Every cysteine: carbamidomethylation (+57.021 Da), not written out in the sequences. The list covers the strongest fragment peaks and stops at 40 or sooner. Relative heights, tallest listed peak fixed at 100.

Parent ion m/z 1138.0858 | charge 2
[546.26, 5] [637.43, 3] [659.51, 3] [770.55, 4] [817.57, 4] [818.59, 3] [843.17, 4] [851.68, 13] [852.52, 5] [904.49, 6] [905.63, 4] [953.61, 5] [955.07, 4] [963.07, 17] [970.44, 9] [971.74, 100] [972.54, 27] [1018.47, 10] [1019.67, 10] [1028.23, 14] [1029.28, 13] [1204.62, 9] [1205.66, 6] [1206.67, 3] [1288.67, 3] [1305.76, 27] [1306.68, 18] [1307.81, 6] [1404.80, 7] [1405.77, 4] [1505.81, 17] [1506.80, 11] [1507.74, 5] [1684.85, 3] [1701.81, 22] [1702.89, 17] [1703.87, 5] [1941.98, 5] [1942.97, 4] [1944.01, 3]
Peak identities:
m/z 659.51: y6
m/z 817.57: y8
m/z 904.49: y9
m/z 1018.47: y10
m/z 1204.62: y11
m/z 1305.76: y12
m/z 1404.80: y13
m/z 1505.81: y14
m/z 1701.81: y16
m/z 851.68: y16++
m/z 1941.98: y18
m/z 971.74: y18++
m/z 1028.23: y19++
m/z 770.55: b7
m/z 970.44: b9
m/z 1288.67: y12-NH3
m/z 1684.85: y16-NH3
m/z 818.59: y8 isotope
m/z 905.63: y9 isotope
m/z 1205.66: y11 isotope
m/z 1306.68: y12 isotope
m/z 1405.77: y13 isotope
m/z 1506.80: y14 isotope
m/z 1702.89: y16 isotope
m/z 1942.97: y18 isotope
Candidate peptides:
1. GYLPE[+14.0157]PVTVTWNSGTLTNGVR, 0.90
Formula: C102H159N27O32
Bonds covered: 11 of 20
Neutral mass: 2274.157 Da
Order not shown by the fragments: G1-Y2, P4-E5, P6-V7, G14-T15, L16-R21

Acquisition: Taxonomy: Homo sapiens. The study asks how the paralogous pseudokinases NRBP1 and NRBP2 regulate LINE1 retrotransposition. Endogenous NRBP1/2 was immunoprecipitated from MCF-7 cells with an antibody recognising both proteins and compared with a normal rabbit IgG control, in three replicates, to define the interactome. The sample: strain: MCF-7; material: cells; extract: immunoprecipitate, in-gel trypsin digest. Proteins were cut into peptides with trypsin. Fragment tolerance: 0.5 m/z.